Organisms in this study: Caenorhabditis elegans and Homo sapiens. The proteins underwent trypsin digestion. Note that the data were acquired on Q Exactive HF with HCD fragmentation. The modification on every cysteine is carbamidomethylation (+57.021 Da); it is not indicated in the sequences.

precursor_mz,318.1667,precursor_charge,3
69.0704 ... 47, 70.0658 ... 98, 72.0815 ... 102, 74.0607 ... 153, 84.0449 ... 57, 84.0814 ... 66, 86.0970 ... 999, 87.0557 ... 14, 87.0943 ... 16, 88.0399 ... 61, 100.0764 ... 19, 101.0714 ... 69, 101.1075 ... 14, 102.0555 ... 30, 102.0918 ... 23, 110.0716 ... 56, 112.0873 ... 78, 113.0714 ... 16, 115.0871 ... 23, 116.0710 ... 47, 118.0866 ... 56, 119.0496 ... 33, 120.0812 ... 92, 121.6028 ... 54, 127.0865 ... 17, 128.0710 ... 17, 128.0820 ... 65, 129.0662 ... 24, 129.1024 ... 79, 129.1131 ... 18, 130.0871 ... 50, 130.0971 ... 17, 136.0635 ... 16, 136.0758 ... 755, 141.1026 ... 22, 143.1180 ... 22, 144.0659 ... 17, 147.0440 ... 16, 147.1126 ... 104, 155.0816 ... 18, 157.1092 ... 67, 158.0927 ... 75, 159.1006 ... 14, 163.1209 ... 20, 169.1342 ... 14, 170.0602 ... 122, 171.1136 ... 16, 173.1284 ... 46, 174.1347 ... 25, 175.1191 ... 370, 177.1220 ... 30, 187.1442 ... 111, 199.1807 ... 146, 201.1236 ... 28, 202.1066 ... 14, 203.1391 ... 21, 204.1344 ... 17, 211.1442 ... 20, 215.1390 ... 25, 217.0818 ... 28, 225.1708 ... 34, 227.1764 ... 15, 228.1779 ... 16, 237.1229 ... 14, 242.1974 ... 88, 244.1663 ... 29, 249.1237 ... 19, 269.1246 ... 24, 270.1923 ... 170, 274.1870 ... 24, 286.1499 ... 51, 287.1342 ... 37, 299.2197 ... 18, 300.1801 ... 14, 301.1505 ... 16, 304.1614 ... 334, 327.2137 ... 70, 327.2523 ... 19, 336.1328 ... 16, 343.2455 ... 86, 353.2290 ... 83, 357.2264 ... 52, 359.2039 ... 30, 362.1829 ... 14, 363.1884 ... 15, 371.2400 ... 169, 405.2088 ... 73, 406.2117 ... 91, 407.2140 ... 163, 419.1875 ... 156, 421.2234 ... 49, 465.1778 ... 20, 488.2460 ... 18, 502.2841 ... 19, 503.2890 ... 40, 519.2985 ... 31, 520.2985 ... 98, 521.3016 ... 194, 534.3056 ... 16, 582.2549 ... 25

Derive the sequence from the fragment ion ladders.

Charge 3+ and m/z 318.1667 put the neutral mass of the precursor at 951.478 Da.

y ions, from the C-terminus, starting at water plus a proton (19.018):
y1 175.1191: +156.1013 = R
y2 304.1614: +129.0423 = E
y3 419.1875: +115.0261 = D
y4 582.2549: +163.0674 = Y
From the end of the y ladder to the whole peptide (MH+): 370.23 = a gap of unknown composition

b series, read from the N-terminus, starting from a proton (1.007):
b2 270.1923: +269.1850 = a gap (could be L/I + R, in either order)
b3 371.2400: +101.0477 = T
b4 534.3056: +163.0656 = Y
Step from the last b ion to MH+ less water: 400.17 = a gap of unknown composition

Combined: [gap 269.1850]TYDER. These steps give only the mass of each gap.

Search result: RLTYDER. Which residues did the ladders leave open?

269.1850 Da is RL, whose residues add up to 269.185.
The whole peptide comes to 951.477 Da, against 951.478 measured.

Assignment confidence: firm
Peak annotations: immonium T (74.06); immonium E-H2O (84.04); immonium L/I (86.10); immonium D (88.04); immonium E (102.06); immonium R-NH3 (112.09); b2-NH3++ (127.09); a1 (129.11); immonium Y (136.08); y1-H2O (157.11); y1-NH3 (158.09); y1 (175.12); int(LT-CO) (187.14); int(LT) (215.14); a2 (242.20); b2 (270.19); y2-H2O (286.15); y2-NH3 (287.13); y2 (304.16); a3 (343.25); b3-H2O (353.23); b3 (371.24); y3 (419.19); b4 (534.31); y4 (582.25)